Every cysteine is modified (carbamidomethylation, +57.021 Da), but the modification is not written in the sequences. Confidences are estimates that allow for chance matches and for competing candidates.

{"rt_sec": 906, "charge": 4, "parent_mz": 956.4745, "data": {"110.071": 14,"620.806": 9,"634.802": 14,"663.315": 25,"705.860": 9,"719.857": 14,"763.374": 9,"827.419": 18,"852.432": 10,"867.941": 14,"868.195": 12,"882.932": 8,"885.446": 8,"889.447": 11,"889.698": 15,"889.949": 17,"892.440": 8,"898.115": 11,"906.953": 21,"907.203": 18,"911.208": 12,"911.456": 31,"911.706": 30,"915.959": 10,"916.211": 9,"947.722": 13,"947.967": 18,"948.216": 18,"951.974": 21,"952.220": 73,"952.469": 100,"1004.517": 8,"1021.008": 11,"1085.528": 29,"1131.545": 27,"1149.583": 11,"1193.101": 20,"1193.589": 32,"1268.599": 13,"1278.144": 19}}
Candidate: SNTEERLW(ox)VHGLSKEQTSVSGAQKGRKQGGSQSSY
P(correct): 0.35
Close rivals: something else, probability 0.65
Precursor neutral mass: 3821.869 Da
Fragment annotation:
110.071	imm. H
634.802	b(10)^2+
663.315	b(11)^2+
705.860	y(13)^2+
719.857	b(12)^2+
763.374	b(13)^2+
827.419	b(14)^2+
852.432	y(25)^3+
882.932	b(15)-H2O^2+
898.115	y(26)^3+
947.967	y(19)-H2O^2+
951.974	precursor-H2O^4+
952.220	precursor-NH3^4+
952.469	precursor-NH3^4+ M+1
1021.008	y(20)^2+
1085.528	y(21)^2+
1131.545	b(9)
1149.583	y(22)^2+
1193.101	y(23)^2+
1268.599	b(10)
1278.144	y(25)^2+

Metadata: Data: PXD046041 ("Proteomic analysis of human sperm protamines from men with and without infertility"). Taxon: Homo sapiens. Recorded for this sample: material: sperm; extract: acid-extracted protamines, gel bands of protamine 1 and 2. Proteins were digested with chymotrypsin. The measurements were made on Orbitrap Fusion Lumos.